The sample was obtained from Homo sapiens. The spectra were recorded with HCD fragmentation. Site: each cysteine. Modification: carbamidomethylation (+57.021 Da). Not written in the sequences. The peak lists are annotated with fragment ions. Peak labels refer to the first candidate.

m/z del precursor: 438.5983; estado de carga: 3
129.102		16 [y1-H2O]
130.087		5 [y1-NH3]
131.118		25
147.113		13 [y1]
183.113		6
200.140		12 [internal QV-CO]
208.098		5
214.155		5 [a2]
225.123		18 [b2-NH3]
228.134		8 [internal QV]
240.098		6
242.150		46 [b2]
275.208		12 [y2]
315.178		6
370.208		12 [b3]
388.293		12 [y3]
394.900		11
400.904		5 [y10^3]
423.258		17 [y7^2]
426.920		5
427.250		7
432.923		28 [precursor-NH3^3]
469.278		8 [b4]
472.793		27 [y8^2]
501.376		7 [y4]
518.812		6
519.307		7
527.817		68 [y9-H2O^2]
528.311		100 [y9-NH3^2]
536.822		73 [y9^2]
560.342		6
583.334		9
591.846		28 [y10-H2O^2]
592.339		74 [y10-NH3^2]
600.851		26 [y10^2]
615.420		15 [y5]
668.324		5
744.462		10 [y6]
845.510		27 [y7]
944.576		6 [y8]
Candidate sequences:
- LQQVTENLIKK - confident, 99%
Modified residues: none
Theoretical neutral mass: 1312.7715 Da
Precursor mass error: +1.2 ppm
Cleavages seen: 10 of 10
Protein's organism: Homo sapiens
Observed mass: 1312.773 Da
Order not fixed by the main ion series: none